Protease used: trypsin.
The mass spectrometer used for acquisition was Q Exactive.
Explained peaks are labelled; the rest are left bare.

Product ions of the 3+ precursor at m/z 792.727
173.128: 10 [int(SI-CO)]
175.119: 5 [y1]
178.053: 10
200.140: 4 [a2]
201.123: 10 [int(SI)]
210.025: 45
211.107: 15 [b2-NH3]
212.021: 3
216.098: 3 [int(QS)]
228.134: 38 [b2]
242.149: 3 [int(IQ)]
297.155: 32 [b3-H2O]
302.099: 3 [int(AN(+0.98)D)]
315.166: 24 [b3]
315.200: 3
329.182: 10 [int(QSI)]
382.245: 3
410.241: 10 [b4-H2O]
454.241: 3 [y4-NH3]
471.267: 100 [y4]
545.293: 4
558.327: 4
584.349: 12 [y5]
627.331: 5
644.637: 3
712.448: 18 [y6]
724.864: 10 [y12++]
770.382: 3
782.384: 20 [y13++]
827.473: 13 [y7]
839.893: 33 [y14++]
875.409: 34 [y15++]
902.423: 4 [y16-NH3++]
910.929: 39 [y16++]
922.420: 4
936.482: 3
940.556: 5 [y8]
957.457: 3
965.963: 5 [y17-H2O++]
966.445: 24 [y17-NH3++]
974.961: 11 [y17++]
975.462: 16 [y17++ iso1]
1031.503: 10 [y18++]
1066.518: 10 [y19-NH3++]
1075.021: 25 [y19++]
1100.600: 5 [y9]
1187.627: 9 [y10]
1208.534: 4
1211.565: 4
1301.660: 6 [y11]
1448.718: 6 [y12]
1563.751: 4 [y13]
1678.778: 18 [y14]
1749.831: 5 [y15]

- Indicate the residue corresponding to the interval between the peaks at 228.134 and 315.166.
  For a gap of 87.032, the match is serine (S), with residue mass 87.032.

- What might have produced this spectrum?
  VQSIQAAN(+0.98)DFNSC(+57.02)LDKIPAQR, very strong, 99%